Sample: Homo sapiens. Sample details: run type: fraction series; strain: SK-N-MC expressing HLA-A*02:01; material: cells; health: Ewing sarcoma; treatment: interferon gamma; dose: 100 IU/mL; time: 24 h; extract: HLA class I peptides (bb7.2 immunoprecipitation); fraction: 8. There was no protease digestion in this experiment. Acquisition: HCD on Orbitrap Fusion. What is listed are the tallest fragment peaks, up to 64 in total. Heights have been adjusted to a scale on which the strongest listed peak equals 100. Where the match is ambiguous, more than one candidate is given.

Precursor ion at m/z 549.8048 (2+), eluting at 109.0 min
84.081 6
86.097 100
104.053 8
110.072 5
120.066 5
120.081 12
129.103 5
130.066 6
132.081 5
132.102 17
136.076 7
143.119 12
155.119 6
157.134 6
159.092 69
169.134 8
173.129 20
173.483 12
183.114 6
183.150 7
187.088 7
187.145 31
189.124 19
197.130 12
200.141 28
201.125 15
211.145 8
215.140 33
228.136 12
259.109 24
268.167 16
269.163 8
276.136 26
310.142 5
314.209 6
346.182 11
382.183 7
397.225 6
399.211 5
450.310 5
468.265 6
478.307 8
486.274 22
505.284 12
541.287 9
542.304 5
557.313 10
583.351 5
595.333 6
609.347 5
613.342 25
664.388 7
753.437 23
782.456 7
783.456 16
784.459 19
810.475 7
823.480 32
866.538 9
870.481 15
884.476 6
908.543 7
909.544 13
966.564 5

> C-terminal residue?
Alanine, i.e. A.

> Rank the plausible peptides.
TLMPVAPLWA
Confidence in the match: confident

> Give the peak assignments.
86.097 (imm L/I) | 104.053 (imm M) | 159.092 (imm W) | 183.150 (int. PL-28) | 187.145 (a2) | 197.130 (b2-18) | 211.145 (int. PL) | 215.140 (b2) | 268.167 (int. PVA) | 276.136 (y2) | 346.182 (b3) | 397.225 (int. PLW) | 399.211 (int. MPVA) | 468.265 (y4-18) | 478.307 (int. PVAPL) | 486.274 (y4) | 542.304 (b5) | 557.313 (y5) | 595.333 (b6-18) | 613.342 (b6) | 664.388 (int. PVAPLW) | 753.437 (y7) | 823.480 (b8) | 884.476 (y8)

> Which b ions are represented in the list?
b2, b3, b5, b6 and b8.